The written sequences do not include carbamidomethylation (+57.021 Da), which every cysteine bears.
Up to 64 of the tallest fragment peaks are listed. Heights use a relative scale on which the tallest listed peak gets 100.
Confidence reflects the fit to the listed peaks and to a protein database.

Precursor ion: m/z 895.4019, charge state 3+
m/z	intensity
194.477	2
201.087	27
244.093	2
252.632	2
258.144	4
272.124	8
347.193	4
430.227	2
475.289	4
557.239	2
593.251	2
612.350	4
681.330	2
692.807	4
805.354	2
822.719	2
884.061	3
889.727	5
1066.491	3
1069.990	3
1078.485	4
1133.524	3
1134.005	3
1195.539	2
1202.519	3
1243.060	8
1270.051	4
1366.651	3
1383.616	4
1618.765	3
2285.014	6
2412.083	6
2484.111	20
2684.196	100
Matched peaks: 201.087 is b2, 258.144 is y2-H2O, 272.124 is b3, 347.193 is y3, 430.227 is internal KETA, 475.289 is y4, 557.239 is b10-H2O++, 593.251 is b11-NH3++, 612.350 is y5, 889.727 is prec-NH3+++, 1066.491 is y9, 1133.524 is y20-H2O++, 1134.005 is y20-NH3++, 1195.539 is y10, 1202.519 is b11, 1383.616 is y12, 2484.111 is y22, 2684.196 is prec
Sequences that fit:
- AEAEENEKETAVSTEDDSHHKAEK: probable
Modifications: none; Calculated monoisotopic mass: 2683.1845 Da; Matched intensity: 78%; Backbone bonds with an ion: 9 of 23; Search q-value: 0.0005; Protein match: SPARC-like protein 1 (SPARCL1, Q14515); Position in protein: 47-70; Taxon: Homo sapiens; Neutral mass: 2683.184 Da

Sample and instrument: Organism(s): Homo sapiens. Experimental condition: material: cerebrospinal fluid. Peptides were produced with trypsin as the protease. The mass spectrometer was Q Exactive. Fragments with a clear isotope pattern were recalculated as singly charged ions.